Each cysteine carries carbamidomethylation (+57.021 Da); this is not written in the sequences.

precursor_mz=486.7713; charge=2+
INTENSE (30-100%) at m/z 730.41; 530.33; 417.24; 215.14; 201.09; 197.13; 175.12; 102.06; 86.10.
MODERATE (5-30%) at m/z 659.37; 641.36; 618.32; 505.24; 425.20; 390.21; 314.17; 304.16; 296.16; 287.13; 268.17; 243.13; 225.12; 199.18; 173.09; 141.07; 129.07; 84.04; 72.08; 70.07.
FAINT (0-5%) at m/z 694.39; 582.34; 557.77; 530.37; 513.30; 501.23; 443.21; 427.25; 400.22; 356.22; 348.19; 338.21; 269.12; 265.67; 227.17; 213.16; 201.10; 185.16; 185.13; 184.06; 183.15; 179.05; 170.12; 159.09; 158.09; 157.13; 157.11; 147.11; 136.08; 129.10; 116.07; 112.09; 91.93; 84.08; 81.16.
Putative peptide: ELAEIIER (prob. 99%)
Formula: C42H73N11O15
Matched intensity: 80%
Backbone bonds with an ion: 6 of 7
Protein match: Beta-lactamase domain protein (Cthe_1485, A3DFI5)
Location: 368-375
Precursor neutral mass: 971.528 Da
Ions assigned: a(2) (215.14), Imm-L/I (86.10), y(6) (730.41), y(4) (530.33), int AE (201.09), y(3) (417.24), y(1) (175.12), a(1) (102.06), y(5) (659.37), b(2) (243.13), y(2) (304.16), b(2)-H2O (225.12), int AE-CO (173.09), Imm-E-H2O (84.04), b(3)-H2O (296.16), y(5)-H2O (641.36), b(3) (314.17), y(2)-NH3 (287.13), int II-CO (199.18), b(4)-H2O (425.20), int LA (185.13), y(3)-NH3 (400.22), int LA-CO (157.13), y(1)-NH3 (158.09), y(4)++ (265.67), int II (227.17), y(4)-NH3 (513.30), Imm-R-NH3 (112.09), int LAEI (427.25), b(4) (443.21), y(1)-H2O (157.11)
Likely interfering peptide: ELLLDAGSR, charge 2, m/z 487.27; its peaks: b(3) (356.22), y(4) (390.21), y(5) (505.24), y(6) (618.32)

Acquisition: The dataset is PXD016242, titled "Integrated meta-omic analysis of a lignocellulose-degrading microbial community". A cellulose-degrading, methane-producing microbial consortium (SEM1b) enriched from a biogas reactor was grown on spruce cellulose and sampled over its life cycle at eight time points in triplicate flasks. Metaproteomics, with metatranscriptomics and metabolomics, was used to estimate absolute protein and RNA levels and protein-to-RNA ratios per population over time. The sample: organism: SEM1b microbial consortium (Ruminiclostridium thermocellum, Coprothermobacter proteolyticus, Methanothermobacter thermautotrophicus and others); material: cells from culture; medium: spruce cellulose medium; time: 18 h. Proteins were subjected to digestion with trypsin. Peptides were fragmented with HCD and the spectra were recorded on Q Exactive.